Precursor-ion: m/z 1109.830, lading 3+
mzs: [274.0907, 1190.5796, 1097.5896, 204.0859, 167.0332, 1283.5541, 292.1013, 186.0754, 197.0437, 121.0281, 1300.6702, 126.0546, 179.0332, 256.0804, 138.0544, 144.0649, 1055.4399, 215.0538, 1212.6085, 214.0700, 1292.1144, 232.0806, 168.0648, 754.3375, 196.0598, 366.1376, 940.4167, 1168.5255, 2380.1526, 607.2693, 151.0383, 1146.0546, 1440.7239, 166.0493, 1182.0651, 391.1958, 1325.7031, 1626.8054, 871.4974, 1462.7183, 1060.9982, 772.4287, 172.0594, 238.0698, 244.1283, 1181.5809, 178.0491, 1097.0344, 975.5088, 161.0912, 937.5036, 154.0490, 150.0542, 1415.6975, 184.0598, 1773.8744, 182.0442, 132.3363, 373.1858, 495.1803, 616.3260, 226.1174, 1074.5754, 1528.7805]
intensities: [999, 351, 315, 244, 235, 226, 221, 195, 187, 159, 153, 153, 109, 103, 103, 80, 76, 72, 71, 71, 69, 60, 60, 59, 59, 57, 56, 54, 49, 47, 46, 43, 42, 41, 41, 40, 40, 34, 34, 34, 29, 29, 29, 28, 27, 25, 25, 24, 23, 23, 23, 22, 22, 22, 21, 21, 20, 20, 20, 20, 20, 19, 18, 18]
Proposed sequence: DKFSEFWDLDPEVRPTSAVAA, carrying O-linked sugar of composition HexNAc1Hex1NeuAc2 (+947.323 Da) at an undetermined site
Confidence: high
Measured neutral mass: 3326.468 Da
Peak annotations: oxonium HexNAc fragment (138.05), oxonium HexNAc fragment (144.06), y2+ (161.09), oxonium HexNAc-2H2O (168.06), oxonium HexNAc-H2O (186.08), oxonium HexNAc (204.09), b2-H2O+ (226.12), b2+ (244.13), oxonium NeuAc-H2O (274.09), oxonium NeuAc (292.10), oxonium HexHexNAc (366.14), b3-H2O+ (373.19), b3+ (391.20), b5+ (607.27), y7+ (616.33), b6+ (754.34), y8+ (772.43), y9+ (871.50), b7+ (940.42), b8+ (1055.44), b18++ (1061.00), y11+ (1097.59), b20++ (1146.05), b9+ (1168.53), Y0++ (1190.58), y12+ (1212.61), b10+ (1283.55), Y1++ (1292.11), y13+ (1325.70), y14+ (1440.72), y15+ (1626.81), y16+ (1773.87), Y0+ (2380.15)

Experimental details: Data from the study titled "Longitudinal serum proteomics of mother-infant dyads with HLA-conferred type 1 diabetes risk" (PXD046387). Material from Homo sapiens was analysed. Serum proteomes were profiled longitudinally in mother-infant dyads with HLA-conferred type 1 diabetes susceptibility, where infants were weaned to extensively hydrolyzed or regular infant formula. Maternal samples were taken in pregnancy, at delivery and postpartum, and infant samples from cord blood onward, to study feeding effects, dyad correlations and perinatal and age-related changes. Sample details: material: cord blood serum; clinical group: HLA-conferred type 1 diabetes risk; time: birth. Protein cleavage by trypsin. The instrument in this experiment was Q Exactive HF; ions were fragmented by HCD.